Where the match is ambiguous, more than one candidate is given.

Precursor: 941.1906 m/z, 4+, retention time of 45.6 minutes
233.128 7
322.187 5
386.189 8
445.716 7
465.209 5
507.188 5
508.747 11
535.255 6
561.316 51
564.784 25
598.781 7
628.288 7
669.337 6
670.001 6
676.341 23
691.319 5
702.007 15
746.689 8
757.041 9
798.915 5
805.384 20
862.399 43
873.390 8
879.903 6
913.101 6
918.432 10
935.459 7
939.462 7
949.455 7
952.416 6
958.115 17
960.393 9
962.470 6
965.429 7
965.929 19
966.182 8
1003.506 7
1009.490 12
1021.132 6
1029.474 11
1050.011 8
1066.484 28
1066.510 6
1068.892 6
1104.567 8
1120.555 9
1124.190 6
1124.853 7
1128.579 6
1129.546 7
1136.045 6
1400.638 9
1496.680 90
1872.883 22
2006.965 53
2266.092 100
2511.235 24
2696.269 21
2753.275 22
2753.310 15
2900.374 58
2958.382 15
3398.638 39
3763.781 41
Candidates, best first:
* HMHVQGDLPIPGVEHVMQPYPFGEGFGEDPAAFR - fairly confident
Elemental formula: C171H245N45O48S2
Precursor error: -5.9 ppm
Intensity explained: 52%
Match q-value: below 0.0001
From protein: Acetyl ornithine aminotransferase (CCNA_03233, A0A0H3CBV1)
Protein positions: 172-205
Species: Caulobacter vibrioides
Order not shown by the fragments: H1-L8, P9-I10, P11-M17, P19-Y20, P21-E24, P30-A32, F33-R34
Peaks accounted for:
| m/z | ion |
|---|---|
| 322.187 | y(2) |
| 561.316 | y(5) |
| 676.341 | y(6) |
| 805.384 | y(7) |
| 862.399 | y(8) |
| 1009.490 | y(9) |
| 1066.484 | y(10) |
| 1496.680 | y(14) |
| 918.432 | b(8) |
| 1128.579 | b(10) |
| 564.784 | b(10)^2 |
| 939.462 | b(17)^2 |
| 1003.506 | b(18)^2 |
| 669.337 | b(18)^3 |
| 2266.092 | b(20) |
| 2696.269 | b(24) |
| 2753.310 | b(25) |
| 2900.374 | b(26) |
| 1029.474 | b(28)^3 |
| 691.319 | y(13)-H2O^2 |

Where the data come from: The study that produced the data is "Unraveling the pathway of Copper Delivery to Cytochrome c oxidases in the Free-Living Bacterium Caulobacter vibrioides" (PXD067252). The sample was prepared from Caulobacter vibrioides NA1000. The sample: strain: NA1000; material: whole cells. Cleavage enzyme: trypsin. Spectra from timsTOF Pro.